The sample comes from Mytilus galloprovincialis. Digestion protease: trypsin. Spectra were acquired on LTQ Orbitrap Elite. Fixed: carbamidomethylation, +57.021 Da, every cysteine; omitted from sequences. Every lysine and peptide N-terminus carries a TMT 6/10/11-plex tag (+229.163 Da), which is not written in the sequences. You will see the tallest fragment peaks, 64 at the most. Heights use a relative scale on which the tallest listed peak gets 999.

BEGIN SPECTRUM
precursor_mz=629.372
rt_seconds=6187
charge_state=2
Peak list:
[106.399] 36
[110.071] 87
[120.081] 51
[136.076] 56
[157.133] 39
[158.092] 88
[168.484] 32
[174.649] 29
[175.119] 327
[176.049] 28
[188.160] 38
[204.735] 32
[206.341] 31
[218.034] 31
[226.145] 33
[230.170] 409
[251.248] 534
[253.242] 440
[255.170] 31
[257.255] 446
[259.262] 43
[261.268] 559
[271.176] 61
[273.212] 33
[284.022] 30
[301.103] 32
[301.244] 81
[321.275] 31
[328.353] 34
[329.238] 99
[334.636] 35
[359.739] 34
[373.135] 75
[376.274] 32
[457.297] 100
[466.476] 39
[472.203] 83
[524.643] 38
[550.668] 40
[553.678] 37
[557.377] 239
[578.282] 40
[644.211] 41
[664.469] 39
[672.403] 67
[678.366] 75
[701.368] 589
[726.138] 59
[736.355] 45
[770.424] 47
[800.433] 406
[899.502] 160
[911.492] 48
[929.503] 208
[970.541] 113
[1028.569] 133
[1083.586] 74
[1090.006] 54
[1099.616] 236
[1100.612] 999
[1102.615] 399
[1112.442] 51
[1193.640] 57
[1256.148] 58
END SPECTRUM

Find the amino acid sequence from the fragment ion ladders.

Precursor record: m/z 629.372 | charge 2+ | neutral mass 1256.729 Da.

The y ladder begins at 19.018 (water plus a proton) and is read from the C-terminus:
y1 175.119: +156.101 = R
y ion 557.377: +382.258 = a gap of unknown composition
y ion 672.403: +115.026 = D
y ion 929.503: +257.100 = tentatively A + W, or C(+57.02) + P, or E + Q, order unknown
From: last y ion; to: whole peptide (MH+); difference: 328.23 = V with the terminal +229.16

b-ion series, N-terminus onward, starting at 1.007 (a proton):
b1 329.238: +328.231 = V with the terminal +229.16
b2 457.297: +128.059 = Q
b4 701.368: +244.071 = tentatively D + E, or M(+15.99) + P, order unknown
b5 800.433: +99.065 = V
b6 899.502: +99.069 = V
b7 970.541: +71.039 = A
Whole peptide (MH+, less water) minus the last b ion: 269.19 = tentatively L/I + R, order unknown

From b 457.297, y 672.403 and the neutral mass: 129.04 = E
From b 970.541, y 175.119 and the neutral mass: 113.08 = L/I

Peptide match VQEDVVALR; calc. mass 1256.729 Da. These steps cannot tell L from I.

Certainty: 99%
Annotation: 175.12 -> y1, 557.38 -> y5, 672.40 -> y6, 929.50 -> y8, 329.24 -> b1, 457.30 -> b2, 701.37 -> b4, 800.43 -> b5, 899.50 -> b6, 970.54 -> b7, 158.09 -> y1-NH3, 271.18 -> y2-NH3, 911.49 -> y8-H2O, 301.24 -> a1, 373.14 -> int. QED, 472.20 -> int. QEDV, 230.17 -> intact tag